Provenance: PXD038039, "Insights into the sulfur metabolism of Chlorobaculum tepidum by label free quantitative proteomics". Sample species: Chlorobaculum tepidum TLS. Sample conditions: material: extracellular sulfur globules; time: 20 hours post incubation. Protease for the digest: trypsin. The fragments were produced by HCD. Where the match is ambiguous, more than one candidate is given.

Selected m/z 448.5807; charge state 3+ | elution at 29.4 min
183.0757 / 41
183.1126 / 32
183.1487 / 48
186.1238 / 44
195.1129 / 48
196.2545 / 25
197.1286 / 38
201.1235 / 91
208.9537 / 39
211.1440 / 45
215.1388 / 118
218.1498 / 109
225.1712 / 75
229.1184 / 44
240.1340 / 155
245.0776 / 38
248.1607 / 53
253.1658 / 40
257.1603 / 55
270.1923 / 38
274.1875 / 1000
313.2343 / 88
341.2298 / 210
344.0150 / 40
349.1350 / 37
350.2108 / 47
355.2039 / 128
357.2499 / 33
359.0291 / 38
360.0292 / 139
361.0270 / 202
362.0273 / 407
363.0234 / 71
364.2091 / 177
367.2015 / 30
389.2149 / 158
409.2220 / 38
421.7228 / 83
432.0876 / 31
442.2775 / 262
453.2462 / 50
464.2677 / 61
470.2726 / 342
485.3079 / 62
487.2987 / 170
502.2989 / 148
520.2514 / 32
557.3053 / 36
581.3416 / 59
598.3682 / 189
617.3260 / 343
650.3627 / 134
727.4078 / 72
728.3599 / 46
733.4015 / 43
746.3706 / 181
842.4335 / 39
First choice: RLAEKEDLDVR
Posterior probability: 99%
Competing matches: n/a
Mods: none
Elemental formula: C56H98N18O20
Calculated monoisotopic mass: 1342.7205 Da
Mass error: -0.2 ppm
Share of listed intensity explained: 61%
Bond coverage: 8 of 10
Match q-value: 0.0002
Annotation:
  274.1875 y2
  617.3260 y5
  470.2726 b4
  442.2775 a4
  341.2298 b3
  598.3682 b5
  746.3706 y6
  364.2091 b6++
  389.2149 y3
  502.2989 y4
  355.2039 b6-H2O++
  201.1235 internal DL-CO
  313.2343 a3
  421.7228 b7++
  727.4078 b6
  581.3416 b5-NH3
  257.1603 y2-NH3
  453.2462 b4-NH3
  195.1129 y3++
  728.3599 y6-H2O
  229.1184 internal DL
  253.1658 b2-NH3
  842.4335 b7
  270.1923 b2
  245.0776 internal ED